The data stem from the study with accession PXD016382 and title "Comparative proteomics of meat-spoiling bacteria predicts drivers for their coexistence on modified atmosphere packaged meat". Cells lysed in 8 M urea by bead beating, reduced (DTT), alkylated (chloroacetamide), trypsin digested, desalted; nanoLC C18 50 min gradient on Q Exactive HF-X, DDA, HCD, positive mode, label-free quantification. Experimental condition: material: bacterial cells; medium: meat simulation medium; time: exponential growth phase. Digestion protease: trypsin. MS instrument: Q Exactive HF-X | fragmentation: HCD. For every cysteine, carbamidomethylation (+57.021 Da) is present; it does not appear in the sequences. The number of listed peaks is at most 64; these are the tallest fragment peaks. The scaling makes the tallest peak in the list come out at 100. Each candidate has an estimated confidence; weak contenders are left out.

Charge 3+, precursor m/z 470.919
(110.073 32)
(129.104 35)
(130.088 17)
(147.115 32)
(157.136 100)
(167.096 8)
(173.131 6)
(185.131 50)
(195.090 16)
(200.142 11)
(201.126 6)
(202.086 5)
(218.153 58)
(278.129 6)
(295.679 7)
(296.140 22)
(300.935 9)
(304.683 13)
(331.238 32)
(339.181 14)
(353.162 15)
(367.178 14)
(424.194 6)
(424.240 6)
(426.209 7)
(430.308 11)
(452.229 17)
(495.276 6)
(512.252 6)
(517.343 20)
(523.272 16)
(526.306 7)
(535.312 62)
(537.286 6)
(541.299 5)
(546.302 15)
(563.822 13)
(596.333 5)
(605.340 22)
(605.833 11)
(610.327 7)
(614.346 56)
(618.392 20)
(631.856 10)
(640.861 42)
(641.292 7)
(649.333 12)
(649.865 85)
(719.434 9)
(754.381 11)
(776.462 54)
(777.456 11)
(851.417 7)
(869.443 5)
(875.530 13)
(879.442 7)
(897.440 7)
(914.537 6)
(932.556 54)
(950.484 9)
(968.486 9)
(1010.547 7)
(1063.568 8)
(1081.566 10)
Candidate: LSNVDKIEYSSR
Confidence in the match: very likely
Other candidates: n/a
Elemental formula: C60H99N17O22
Explained intensity: 5%
Backbone bonds with an ion: 5 of 11
Order not fixed by the main ion series: N3-K6, Y9-R12
Peaks accounted for:
173.131: a2
201.126: b2
512.252: y4
523.272: b9-NH3^2+
641.292: y5
649.333: y11^2+
754.381: y6
Apparently also in the isolation window: LATGHGVGTTSVIAK/3 at m/z 471.28, with y1 147.115, b2 185.131, y2 218.153, y3 331.238, y4 430.308, y5 517.343, b6 537.286, y6 618.392, y7 719.434, y8 776.462, y9 875.530, y10 932.556